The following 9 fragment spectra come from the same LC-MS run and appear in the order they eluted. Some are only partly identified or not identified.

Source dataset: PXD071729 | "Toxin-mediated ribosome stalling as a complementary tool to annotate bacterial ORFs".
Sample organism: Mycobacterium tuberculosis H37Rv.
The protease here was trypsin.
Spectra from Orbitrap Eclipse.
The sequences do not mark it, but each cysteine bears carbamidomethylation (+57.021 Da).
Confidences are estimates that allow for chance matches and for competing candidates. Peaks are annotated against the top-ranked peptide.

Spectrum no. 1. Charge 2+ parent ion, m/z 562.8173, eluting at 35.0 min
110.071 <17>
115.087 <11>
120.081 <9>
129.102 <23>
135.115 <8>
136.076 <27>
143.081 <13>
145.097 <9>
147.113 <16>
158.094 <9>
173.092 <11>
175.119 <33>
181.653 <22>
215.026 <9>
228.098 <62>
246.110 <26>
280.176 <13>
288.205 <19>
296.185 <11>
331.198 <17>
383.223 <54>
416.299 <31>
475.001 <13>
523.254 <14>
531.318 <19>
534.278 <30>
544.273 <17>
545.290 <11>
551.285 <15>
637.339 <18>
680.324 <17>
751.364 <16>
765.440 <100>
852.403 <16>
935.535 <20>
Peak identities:
y1 +K	147.113
y3 +LR	416.299
y4 +D	531.318
y6 +PH	765.440
y6^2	383.223
y8 +GL	935.535
b3 +STG	246.110
y1-H2O	129.102
b3-H2O	228.098
imm H	110.071
Candidate: STGLPHDLRK via the M+1 peak
Confidence in the match: high

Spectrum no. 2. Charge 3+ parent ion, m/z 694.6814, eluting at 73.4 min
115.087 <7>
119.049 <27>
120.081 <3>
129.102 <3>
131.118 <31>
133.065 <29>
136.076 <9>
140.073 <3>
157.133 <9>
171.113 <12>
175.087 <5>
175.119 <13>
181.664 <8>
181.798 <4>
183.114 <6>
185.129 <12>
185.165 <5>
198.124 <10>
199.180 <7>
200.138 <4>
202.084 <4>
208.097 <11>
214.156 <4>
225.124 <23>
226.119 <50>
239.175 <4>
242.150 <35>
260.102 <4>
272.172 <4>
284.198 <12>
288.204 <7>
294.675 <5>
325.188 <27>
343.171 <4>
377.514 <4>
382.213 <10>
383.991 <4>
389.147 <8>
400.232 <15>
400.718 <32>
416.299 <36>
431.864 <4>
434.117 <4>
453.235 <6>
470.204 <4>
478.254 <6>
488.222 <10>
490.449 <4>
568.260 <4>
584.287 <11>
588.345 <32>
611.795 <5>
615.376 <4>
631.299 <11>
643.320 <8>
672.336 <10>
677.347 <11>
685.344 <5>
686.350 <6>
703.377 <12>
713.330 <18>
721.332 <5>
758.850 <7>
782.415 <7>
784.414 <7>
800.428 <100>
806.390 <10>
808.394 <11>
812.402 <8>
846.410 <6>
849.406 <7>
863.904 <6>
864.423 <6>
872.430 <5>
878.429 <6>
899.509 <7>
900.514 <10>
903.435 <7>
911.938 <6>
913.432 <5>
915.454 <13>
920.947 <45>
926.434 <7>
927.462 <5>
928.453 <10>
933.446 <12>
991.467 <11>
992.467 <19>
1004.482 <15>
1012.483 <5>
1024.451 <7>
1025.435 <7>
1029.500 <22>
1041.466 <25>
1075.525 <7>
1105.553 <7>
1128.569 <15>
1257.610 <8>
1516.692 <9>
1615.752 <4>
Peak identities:
y3 +LRK	416.299
y5 +GD	588.345
y5^2	294.675
y6 +D	703.377
y7 +P	800.428
y7^2	400.718
y8 +D	915.454
y9 +N	1029.500
y10 +V	1128.569
y11 +E	1257.610
y13 +GW[Oxidation]	1516.692
y13^2	758.850
y14 +V	1615.752
y14^2	808.394
y15^2 +Q	872.430
y16^2 +P	920.947
b2 +LQ	242.150
y1-H2O	129.102
y3-NH3^2	200.138
y6-NH3	686.350
y7-H2O	782.415
y9-NH3	1012.483
y12-H2O^2	721.332
y15-NH3^2	863.904
y16-H2O^2	911.938
b2-NH3	225.124
a2	214.156
int(PQV)	325.188
int(PQVG)	382.213
int(GW[Oxidation]E)	389.147
int(PQVGW[Oxidation])	584.287
int(PQVGW[Oxidation]E)	713.330
Candidate: LQPQVGW[Oxidation]EVNDPDGDLRK
Confidence in the match: medium

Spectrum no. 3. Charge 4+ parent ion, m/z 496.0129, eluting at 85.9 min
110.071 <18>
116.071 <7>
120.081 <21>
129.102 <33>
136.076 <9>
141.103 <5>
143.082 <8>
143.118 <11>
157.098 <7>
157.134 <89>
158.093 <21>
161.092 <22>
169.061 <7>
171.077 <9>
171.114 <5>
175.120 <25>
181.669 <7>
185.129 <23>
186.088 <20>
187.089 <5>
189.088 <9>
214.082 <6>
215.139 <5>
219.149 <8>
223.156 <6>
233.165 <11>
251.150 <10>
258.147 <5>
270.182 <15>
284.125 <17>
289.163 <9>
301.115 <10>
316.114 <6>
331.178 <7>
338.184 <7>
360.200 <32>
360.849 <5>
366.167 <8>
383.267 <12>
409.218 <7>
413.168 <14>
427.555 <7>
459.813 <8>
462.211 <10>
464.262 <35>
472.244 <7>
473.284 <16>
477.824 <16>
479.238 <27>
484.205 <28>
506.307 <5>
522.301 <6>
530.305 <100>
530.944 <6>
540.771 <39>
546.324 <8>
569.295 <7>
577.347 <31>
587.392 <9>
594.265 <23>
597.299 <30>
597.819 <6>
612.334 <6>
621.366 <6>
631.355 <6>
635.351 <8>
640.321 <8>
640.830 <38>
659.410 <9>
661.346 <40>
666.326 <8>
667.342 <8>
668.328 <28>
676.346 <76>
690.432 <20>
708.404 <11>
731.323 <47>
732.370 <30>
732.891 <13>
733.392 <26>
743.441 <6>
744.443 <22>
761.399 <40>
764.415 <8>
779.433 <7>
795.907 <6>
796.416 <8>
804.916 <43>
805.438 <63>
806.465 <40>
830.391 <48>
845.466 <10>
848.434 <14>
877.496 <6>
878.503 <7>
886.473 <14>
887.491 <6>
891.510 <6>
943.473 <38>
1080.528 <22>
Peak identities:
y1 +R	175.120
y2 +N	289.163
y3 +W[Trp->Kynurenin]	479.238
y4 +D	594.265
y5 +H	731.323
y5^2	366.167
y6 +V	830.391
y7 +L	943.473
y7^2	472.244
y8 +H	1080.528
y8^2	540.771
y8^3	360.849
y10^2 +SL	640.830
y10^3	427.555
y11^2 +A	676.346
y12^2 +L	732.891
y13^2 +G	761.399
y14^2 +S	804.916
y15^2 +S	848.434
b2 +AL	185.129
y1-NH3	158.093
y3-NH3	462.211
y11-H2O^2	667.342
y14-H2O^2	795.907
b7-H2O	612.334
a2	157.134
int(GL-CO)	143.118
int(TS-CO)	161.092
int(TS-H2O)	171.077
int(GL)	171.114
int(TS)	189.088
int(LT)	215.139
int(LH-CO)	223.156
int(LH)	251.150
int(SGL)	258.147
int(SLH)	338.184
int(ASLH)	409.218
imm H	110.071
Candidate: ALTSSGLASLHLVHDW[Trp->Kynurenin]NR
Confidence in the match: fairly high

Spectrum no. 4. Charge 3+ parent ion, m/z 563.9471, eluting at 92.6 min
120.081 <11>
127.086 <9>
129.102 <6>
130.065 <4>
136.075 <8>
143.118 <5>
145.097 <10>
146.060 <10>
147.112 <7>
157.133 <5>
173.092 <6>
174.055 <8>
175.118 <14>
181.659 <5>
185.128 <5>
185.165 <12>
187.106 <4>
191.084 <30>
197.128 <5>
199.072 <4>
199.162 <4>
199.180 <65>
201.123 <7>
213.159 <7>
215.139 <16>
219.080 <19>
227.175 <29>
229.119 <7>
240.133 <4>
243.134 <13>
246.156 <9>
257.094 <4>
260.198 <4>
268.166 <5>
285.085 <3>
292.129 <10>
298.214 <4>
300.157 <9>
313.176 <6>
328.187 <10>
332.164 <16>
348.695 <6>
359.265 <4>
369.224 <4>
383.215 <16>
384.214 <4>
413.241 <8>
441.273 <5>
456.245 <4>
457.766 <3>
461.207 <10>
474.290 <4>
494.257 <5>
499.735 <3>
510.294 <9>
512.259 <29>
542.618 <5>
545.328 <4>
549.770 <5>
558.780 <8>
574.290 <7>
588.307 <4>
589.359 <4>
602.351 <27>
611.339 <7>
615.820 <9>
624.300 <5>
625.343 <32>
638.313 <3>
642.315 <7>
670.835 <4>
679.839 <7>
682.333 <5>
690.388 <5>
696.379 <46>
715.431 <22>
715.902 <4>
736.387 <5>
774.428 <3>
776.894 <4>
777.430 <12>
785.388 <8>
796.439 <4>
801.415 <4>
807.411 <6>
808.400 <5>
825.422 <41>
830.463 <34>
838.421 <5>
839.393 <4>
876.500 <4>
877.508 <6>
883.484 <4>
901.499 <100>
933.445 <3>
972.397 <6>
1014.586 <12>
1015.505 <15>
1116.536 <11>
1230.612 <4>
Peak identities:
y1 +R	175.118
y2 +A	246.156
y3 +H	383.215
y4 +E	512.259
y5 +L	625.343
y5^2	313.176
y6 +A	696.379
y6^2	348.695
y7 +E	825.422
y8 +W[Trp->Kynurenin]	1015.505
y9 +T	1116.536
y9^2	558.780
y11^2 +EL	679.839
y12^2 +L	736.387
b2 +M[Oxidation]A	219.080
b3 +L	332.164
b4 +E	461.207
b5 +L	574.290
y7-H2O	807.411
y7-NH3	808.400
y8-NH3^2	499.735
y9-H2O^2	549.770
y11-H2O^2	670.835
b3-CH4SO	268.166
b5-CH4SO	510.294
b6-CH4SO	611.339
b7-CH4SO	801.415
a2	191.084
precursor-CH4SO^3	542.618
Candidate: M[Oxidation]ALELTW[Trp->Kynurenin]EALEHAR
Confidence in the match: fairly high

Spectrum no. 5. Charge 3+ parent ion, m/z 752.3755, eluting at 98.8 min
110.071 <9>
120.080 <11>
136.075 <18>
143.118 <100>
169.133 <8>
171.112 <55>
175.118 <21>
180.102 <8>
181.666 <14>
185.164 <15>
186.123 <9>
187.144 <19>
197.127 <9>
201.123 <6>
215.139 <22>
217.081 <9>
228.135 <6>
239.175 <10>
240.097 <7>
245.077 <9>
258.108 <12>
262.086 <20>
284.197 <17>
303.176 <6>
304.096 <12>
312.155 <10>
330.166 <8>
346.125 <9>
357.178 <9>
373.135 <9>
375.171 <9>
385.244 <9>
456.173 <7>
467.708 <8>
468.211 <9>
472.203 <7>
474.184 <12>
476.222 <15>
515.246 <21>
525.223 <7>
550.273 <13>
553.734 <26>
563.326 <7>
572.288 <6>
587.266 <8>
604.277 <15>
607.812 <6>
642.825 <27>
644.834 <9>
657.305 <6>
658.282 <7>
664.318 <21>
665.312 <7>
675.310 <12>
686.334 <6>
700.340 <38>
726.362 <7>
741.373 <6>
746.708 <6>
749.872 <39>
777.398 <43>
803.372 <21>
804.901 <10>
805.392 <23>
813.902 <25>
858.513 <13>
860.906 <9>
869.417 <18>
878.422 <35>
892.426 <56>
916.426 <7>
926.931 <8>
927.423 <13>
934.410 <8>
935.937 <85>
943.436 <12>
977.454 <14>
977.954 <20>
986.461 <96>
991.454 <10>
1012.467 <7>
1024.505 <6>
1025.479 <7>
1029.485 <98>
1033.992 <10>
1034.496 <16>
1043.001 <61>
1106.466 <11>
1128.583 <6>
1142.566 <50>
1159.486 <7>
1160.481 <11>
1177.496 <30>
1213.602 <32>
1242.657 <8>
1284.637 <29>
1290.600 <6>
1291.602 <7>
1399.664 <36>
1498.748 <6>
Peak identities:
y1 +R	175.118
y2 +Q	303.176
y4 +GW[Trp->Kynurenin]	550.273
y5 +N	664.318
y6 +L	777.398
y7 +D	892.426
y8 +H	1029.485
y8^2	515.246
y9 +L	1142.566
y10 +A	1213.602
y11 +A	1284.637
y11^2	642.825
y12 +D	1399.664
y12^2	700.340
y13 +V	1498.748
y13^2	749.872
y14^2 +Q	813.902
y15^2 +E	878.422
y16^2 +D	935.937
y17^2 +T	986.461
y18^2 +L	1043.001
b2 +AV	171.112
b3 +L	284.197
b4 +T	385.244
y3-NH3	476.222
y8-NH3	1012.467
y14-H2O^2	804.901
y14-NH3^2	805.392
y15-H2O^2	869.417
y16-H2O^2	926.931
y16-NH3^2	927.423
y17-H2O^2	977.454
y17-NH3^2	977.954
y18-H2O^2	1033.992
y18-NH3^2	1034.496
b10-NH3	1025.479
a2	143.118
int(LT-CO)	187.144
int(LT-H2O)	197.127
int(LT)	215.139
int(TD)	217.081
int(QV)	228.135
int(EQ-H2O)	240.097
int(DE)	245.077
int(EQ)	258.108
int(LTD-H2O)	312.155
int(LTD)	330.166
int(TDE)	346.125
int(EQV)	357.178
int(DEQ)	373.135
int(DEQV)	472.203
int(TDEQ)	474.184
imm H	110.071
Candidate: AVLTDEQVDAALHDLNGW[Trp->Kynurenin]QR
Confidence in the match: fairly high

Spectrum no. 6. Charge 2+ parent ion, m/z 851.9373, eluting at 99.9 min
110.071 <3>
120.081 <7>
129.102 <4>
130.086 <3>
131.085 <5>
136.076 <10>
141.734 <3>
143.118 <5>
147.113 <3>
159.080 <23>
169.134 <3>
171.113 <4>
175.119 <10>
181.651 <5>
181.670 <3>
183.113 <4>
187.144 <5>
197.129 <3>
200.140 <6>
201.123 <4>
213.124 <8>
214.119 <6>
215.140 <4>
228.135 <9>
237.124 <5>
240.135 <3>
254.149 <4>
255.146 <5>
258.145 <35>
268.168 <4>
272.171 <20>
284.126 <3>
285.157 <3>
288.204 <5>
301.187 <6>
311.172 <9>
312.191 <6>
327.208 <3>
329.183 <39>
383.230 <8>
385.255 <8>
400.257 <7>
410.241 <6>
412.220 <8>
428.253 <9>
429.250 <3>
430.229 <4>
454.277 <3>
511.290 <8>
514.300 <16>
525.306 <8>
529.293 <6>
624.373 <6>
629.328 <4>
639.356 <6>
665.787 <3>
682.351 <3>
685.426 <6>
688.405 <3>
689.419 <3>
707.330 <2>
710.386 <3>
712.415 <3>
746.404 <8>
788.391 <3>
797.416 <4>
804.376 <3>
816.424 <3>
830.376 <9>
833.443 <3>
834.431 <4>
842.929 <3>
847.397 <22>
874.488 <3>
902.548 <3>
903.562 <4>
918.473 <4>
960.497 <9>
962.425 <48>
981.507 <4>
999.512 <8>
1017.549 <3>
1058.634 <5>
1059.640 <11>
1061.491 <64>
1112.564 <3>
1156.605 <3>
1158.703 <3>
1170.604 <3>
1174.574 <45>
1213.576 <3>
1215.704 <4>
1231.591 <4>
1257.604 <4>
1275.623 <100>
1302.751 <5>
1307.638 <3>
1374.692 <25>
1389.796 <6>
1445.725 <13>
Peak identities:
y1 +R	175.119
y2 +P	272.171
y3 +L	385.255
y4 +E	514.300
y5 +D	629.328
y6 +W[Dioxidation]	847.397
y7 +D	962.425
y8 +V	1061.491
y9 +L	1174.574
y10 +T	1275.623
y11 +V	1374.692
y12 +A	1445.725
b2 +TG	159.080
b3 +V	258.145
b4 +A	329.183
b5 +V	428.253
b6 +T	529.293
y2-NH3	255.146
y6-NH3	830.376
y10-H2O	1257.604
b3-H2O	240.135
b4-H2O	311.172
b5-H2O	410.241
b6-H2O	511.290
b7-H2O	624.373
a4	301.187
a5	400.257
precursor-H2O^2	842.929
int(VA-CO)	143.118
int(VA)	171.113
int(VT-H2O)	183.113
int(TL-CO)	187.144
int(TL-H2O)	197.129
int(VT)	201.123
int(TL)	215.140
int(GVA)	228.135
Candidate: TGVAVTLVDW[Dioxidation]DELPR
Confidence in the match: fairly high

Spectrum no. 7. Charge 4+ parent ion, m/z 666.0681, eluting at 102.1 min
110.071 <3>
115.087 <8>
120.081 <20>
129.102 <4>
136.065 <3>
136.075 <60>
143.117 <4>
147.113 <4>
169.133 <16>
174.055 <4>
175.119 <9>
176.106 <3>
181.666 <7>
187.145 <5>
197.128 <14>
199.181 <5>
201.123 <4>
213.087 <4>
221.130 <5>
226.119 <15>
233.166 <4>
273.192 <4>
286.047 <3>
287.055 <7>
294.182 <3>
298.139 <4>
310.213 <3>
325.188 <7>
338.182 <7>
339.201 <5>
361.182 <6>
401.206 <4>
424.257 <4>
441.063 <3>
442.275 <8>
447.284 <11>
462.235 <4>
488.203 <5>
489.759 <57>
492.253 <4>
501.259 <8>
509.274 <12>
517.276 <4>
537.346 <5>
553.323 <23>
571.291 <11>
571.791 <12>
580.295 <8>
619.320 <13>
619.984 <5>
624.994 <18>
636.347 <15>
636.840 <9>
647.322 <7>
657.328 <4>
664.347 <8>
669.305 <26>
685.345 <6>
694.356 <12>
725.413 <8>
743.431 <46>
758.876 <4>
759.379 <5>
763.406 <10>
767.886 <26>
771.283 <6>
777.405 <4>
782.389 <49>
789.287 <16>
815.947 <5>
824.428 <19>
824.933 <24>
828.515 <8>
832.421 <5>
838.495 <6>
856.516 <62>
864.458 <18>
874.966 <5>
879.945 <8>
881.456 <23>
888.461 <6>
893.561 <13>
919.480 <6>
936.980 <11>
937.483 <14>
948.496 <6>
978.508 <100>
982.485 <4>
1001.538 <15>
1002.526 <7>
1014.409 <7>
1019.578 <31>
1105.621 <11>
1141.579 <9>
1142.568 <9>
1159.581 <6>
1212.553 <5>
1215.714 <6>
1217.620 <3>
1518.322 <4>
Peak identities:
y1 +R	175.119
y3 +GE	361.182
y5 +W[Trp->Kynurenin]I	664.347
y6 +V	763.406
y7 +T	864.458
y8^2 +H	501.259
y10 +SA	1159.581
y10^2	580.295
y11^2 +L	636.840
y12^2 +D	694.356
y13^2 +F	767.886
y14^2 +L	824.428
y15^2 +Q	888.461
y16^2 +P	936.980
y16^3	624.994
b2 +LS	201.123
b5 +DGD	488.203
b8 +DGE	789.287
b10 +PQ	1014.409
y5-NH3	647.322
y8-H2O^2	492.253
y10-H2O	1141.579
y10-NH3	1142.568
y10-H2O^2	571.291
y10-NH3^2	571.791
y12-H2O^2	685.345
y13-H2O^2	758.876
y13-NH3^2	759.379
y15-NH3^2	879.945
b3-H2O	298.139
b8-H2O	771.283
int(HTV)	338.182
int(PQL)	339.201
imm H	110.071
imm F	120.081
y14^2 M+1	824.933
y16^2 M+1	937.483
Candidate: LSDGDDGEPQLFDLSAHTVW[Trp->Kynurenin]IGER
Confidence in the match: fairly high

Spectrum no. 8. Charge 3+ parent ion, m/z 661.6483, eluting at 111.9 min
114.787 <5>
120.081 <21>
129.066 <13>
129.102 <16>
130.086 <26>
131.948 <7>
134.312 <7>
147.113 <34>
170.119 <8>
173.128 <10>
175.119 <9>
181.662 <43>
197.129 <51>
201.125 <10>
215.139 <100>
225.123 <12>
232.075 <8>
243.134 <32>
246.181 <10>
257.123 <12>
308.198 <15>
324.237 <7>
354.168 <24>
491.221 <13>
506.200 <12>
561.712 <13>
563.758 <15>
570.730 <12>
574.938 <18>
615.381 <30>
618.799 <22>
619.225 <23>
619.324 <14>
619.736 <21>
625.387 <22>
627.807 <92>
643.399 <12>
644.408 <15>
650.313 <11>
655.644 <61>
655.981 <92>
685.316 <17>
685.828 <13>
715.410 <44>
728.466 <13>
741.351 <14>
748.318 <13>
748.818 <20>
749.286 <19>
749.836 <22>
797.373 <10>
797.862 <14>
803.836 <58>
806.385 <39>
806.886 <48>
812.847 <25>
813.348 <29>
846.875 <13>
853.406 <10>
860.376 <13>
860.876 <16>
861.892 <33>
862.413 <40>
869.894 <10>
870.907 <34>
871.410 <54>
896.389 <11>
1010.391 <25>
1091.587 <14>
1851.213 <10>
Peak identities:
y1 +K	147.113
y2 +V	246.181
y6	615.381
y6^2	308.198
y7 +L	728.466
y11^2	627.807
y12^2 +D	685.316
y13^2 +E	749.836
y14^2 +L	806.385
y15^2 +E	870.907
b2 +EI	243.134
y1-H2O	129.102
y1-NH3	130.086
y11-H2O^2	618.799
y14-H2O^2	797.373
y14-NH3^2	797.862
y15-H2O^2	861.892
b2-H2O	225.123
b3-H2O	354.168
a2	215.139
precursor-H2O^3	655.644
precursor-NH3^3	655.981
int(GA)	129.066
int(GAQ)	257.123
imm F	120.081
y14^2 M+1	806.886
y15^2 M+1	871.410
Candidate: EIELEDPFEDLGAQLVK with a calcium ion in place of two protons (+37.947 Da) (unlocalised)
Confidence in the match: fairly high

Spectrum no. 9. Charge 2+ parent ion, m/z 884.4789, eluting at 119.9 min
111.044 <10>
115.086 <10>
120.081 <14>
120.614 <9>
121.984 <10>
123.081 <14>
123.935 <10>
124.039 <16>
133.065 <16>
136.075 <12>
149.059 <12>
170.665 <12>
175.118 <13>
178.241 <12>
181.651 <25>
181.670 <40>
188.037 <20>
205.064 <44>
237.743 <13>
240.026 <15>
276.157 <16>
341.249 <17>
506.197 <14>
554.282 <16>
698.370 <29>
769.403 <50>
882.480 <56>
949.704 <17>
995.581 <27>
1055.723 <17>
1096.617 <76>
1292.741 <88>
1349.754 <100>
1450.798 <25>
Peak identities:
y1 +R	175.118
y5	698.370
y6 +A	769.403
y7 +L	882.480
y8 +I	995.581
y9 +T	1096.617
y11 +PV	1292.741
y12 +G	1349.754
y13 +T	1450.798
b2 +GM[Oxidation]	205.064
imm F	120.081
Candidate: GM[Oxidation]LTGPVTILAW[Trp->Kynurenin]SFVR
Confidence in the match: fairly high